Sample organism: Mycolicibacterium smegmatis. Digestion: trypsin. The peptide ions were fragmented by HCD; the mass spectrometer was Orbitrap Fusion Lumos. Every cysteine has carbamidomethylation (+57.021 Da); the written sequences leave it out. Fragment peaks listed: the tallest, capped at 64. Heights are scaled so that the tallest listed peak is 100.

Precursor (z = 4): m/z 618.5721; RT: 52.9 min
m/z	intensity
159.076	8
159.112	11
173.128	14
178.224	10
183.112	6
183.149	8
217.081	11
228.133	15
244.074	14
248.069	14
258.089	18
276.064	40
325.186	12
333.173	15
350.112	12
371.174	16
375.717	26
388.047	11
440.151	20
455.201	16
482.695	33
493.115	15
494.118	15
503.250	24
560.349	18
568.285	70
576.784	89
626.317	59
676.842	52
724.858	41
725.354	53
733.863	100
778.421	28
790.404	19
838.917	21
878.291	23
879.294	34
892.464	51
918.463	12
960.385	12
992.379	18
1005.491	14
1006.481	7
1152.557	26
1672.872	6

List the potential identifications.
1. IPNWGPINLNTVFSDQDERKK: very high

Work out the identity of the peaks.
183.149 a_2; 228.133 int(IN); 325.186 b_3; 455.201 int(PNWG); 503.250 y_8²⁺; 560.349 y_4; 568.285 b_5; 576.784 y_9²⁺; 626.317 y_10²⁺; 676.842 y_11²⁺; 724.858 y_12-H2O²⁺; 725.354 y_12-NH3²⁺; 733.863 y_12²⁺; 778.421 b_7; 790.404 y_13²⁺; 838.917 y_14-NH3²⁺; 892.464 b_8; 918.463 y_7; 1005.491 y_8; 1152.557 y_9